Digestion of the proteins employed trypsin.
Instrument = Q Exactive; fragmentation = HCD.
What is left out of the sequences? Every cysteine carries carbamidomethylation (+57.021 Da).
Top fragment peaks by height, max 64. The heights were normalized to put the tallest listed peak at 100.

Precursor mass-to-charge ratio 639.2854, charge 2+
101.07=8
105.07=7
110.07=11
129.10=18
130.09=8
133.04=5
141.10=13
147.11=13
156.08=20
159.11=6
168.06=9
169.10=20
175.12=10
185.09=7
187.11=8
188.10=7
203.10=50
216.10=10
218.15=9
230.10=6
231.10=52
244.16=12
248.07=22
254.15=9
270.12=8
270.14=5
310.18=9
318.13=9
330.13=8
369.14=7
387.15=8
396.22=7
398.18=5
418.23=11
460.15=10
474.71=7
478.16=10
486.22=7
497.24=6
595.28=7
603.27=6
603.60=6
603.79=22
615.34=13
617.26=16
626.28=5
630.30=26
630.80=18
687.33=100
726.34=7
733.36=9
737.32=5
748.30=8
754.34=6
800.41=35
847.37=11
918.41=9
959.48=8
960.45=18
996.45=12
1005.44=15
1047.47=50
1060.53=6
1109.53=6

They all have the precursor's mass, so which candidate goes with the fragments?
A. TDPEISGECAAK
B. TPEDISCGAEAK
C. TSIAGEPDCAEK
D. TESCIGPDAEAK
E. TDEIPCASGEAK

D; TESCIGPDAEAK.

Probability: 0.99
Fragment assignments: 147.11 (y1); 218.15 (y2); 418.23 (y4); 630.30 (y6); 687.33 (y7); 800.41 (y8); 960.45 (y9); 1047.47 (y10); 231.10 (b2); 318.13 (b3); 478.16 (b4); 129.10 (y1-H2O); 130.09 (y1-NH3); 460.15 (b4-H2O); 203.10 (a2); 248.07 (internal SC); 387.15 (internal DAEA); 133.04 (imm. C(cam))